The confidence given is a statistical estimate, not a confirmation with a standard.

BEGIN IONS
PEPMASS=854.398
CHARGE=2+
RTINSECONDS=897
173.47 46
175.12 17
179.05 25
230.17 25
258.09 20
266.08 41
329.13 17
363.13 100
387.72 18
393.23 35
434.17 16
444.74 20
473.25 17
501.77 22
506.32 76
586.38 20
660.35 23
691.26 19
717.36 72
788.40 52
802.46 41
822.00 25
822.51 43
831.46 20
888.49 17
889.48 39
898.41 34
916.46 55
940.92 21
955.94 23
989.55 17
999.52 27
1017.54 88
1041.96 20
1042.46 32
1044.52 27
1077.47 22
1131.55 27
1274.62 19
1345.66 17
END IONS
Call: [TMT6plex]-LTAATDSQPC[Carbamidomethyl]APSC[Carbamidomethyl]
Estimated confidence: 0.99
Bonds covered: 8 of 13; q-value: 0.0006; Source protein: Flagellar associated protein (CHLRE_02g081050v5, A0A2K3E0J7); Protein positions: 475-488; Organism: Chlamydomonas reinhardtii; Measured neutral mass: 1706.781 Da; Cleavage: one end was not made by the enzyme; Residues whose order the peaks leave open: L1-A4, T5-D6, P9-C10
Marked peaks: {"179.05": "y1", "266.08": "y2", "363.13": "y3", "434.17": "y4", "691.26": "y6", "586.38": "b4", "802.46": "b6", "889.48": "b7", "1017.54": "b8", "1274.62": "b10", "1345.66": "b11", "999.52": "b8-18", "989.55": "a8", "329.13": "internal PC[Carbamidomethyl]A", "230.17": "cleaved tag"}

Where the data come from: The sample comes from Chlamydomonas reinhardtii. Recorded for this sample: material: extracellular vesicles from culture medium. The proteins had been digested by trypsin. Mass spectrometer Orbitrap Fusion, fragmentation HCD.